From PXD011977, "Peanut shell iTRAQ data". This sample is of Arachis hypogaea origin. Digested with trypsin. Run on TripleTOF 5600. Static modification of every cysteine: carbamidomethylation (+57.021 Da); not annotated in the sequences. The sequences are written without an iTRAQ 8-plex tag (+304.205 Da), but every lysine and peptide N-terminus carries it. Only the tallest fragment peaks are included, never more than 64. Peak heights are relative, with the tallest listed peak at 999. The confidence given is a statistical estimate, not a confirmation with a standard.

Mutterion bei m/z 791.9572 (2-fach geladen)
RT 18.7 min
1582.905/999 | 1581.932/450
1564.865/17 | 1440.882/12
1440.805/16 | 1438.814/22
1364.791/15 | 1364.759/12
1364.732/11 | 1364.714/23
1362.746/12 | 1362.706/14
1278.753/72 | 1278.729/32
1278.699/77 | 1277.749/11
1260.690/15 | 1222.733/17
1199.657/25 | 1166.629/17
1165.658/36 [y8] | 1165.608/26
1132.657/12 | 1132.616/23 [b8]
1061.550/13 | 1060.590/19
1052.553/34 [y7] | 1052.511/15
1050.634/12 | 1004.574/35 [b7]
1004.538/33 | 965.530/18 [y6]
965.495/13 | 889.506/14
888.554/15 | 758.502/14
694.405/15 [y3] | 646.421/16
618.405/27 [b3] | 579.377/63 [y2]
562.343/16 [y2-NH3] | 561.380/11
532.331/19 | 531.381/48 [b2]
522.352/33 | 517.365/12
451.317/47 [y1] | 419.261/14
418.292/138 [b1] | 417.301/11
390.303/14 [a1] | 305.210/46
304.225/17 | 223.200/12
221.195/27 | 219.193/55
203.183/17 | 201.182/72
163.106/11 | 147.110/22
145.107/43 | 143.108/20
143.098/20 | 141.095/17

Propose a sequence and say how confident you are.
#1 LLSGDVDQK (very high)

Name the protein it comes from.
Calreticulin (Ahy_A09g044816, A0A445BKU9), residues 117 to 125; the same sequence is also encoded elsewhere (other genes: 1).

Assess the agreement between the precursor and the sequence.
With a calculated m/z of 791.9666, the error comes to -11.9 ppm.

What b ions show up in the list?
b1, b2, b3, b7 and b8.